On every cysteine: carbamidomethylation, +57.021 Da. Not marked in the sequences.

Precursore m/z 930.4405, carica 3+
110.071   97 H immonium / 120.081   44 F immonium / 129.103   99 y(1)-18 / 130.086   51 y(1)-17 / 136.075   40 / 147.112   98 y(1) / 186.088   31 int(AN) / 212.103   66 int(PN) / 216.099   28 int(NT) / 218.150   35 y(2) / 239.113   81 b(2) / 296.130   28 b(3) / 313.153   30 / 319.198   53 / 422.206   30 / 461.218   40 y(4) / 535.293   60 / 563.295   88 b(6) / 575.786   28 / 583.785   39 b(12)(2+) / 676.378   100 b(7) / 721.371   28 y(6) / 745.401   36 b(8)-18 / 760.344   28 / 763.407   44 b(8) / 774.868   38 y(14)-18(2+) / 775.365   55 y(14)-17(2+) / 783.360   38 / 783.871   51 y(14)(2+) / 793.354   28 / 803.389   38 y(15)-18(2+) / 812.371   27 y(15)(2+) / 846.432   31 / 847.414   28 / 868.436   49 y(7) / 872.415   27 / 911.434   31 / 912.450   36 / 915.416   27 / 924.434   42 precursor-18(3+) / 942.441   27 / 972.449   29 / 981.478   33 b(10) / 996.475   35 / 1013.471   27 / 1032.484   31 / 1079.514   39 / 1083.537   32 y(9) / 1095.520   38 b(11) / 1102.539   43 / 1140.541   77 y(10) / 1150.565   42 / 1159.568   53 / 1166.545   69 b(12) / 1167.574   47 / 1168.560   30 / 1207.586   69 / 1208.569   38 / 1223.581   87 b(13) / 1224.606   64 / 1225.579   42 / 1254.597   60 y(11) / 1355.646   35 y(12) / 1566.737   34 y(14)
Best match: HTGPGILSM[Oxidation]ANAGPNTNGSQFFICT[Dehydrated]AK - good, 90%
PTMs: oxidation on M9 and dehydration on T25 | Molecular formula: C120H185N35O38S2 | Theoretical neutral mass: 2788.3061 Da | Bonds covered: 18 of 26 | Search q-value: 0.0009 | Precursor neutral mass: 2788.300 Da | Stretches of unproven order: H1-T2, P4-I6, M9-A10, P14-N15, S19-Q20, F22-I23, C24-T25

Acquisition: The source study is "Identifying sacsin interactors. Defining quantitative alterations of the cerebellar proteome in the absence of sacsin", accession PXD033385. The study covers Homo sapiens and Mus musculus. Digested with trypsin. Acquired with HCD fragmentation.